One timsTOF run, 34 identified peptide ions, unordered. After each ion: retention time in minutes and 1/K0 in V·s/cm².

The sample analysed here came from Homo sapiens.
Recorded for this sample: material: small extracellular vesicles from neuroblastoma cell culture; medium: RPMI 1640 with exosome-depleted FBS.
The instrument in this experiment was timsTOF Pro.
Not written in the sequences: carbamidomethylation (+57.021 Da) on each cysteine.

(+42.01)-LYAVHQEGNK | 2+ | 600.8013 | 15.3 min | 0.900
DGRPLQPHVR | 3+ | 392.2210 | 9.7 min | 0.738
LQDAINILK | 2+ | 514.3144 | 31.5 min | 0.854
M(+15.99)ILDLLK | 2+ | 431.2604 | 37.3 min | 0.789
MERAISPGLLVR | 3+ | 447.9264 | 18.6 min | 0.807
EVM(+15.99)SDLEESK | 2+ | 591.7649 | 12.1 min | 0.881
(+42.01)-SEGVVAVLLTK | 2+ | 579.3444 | 45.5 min | 0.916
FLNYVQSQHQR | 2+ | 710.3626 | 16.2 min | 1.012
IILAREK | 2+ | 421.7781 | 22.6 min | 0.779
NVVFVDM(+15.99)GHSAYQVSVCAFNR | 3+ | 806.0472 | 35.8 min | 1.026
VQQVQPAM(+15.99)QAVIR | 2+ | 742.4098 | 18.8 min | 0.985
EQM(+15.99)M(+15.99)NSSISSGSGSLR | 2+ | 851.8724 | 13.1 min | 1.041
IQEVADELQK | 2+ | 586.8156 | 19.4 min | 0.869
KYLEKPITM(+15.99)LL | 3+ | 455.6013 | 32.3 min | 0.718
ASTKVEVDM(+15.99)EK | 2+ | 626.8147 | 9.4 min | 0.924
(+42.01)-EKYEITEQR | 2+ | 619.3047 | 15.6 min | 0.906
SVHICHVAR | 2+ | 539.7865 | 9.2 min | 0.869
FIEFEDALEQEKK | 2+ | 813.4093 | 32.9 min | 1.095
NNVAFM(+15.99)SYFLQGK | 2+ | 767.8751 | 36.9 min | 1.036
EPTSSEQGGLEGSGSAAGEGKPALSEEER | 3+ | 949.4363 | 18.8 min | 0.991
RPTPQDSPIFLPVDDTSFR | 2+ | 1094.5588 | 40.6 min | 1.206
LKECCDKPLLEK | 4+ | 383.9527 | 11.8 min | 0.743
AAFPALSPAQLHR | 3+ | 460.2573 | 29.2 min | 0.738
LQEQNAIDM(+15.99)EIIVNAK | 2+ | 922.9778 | 32.3 min | 1.099
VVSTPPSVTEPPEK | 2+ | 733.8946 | 19.6 min | 1.012
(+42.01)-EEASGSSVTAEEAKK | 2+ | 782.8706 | 10.8 min | 0.996
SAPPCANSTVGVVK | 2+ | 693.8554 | 16.9 min | 0.956
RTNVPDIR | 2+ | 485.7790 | 11.6 min | 0.834
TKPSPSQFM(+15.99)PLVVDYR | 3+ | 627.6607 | 31.0 min | 0.823
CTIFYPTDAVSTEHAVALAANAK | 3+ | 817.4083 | 38.8 min | 1.031
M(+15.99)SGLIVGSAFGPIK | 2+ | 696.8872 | 39.0 min | 0.976
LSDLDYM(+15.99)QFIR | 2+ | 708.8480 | 38.6 min | 0.965
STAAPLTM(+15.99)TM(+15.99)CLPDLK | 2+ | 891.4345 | 32.6 min | 1.116
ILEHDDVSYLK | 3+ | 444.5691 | 22.3 min | 0.813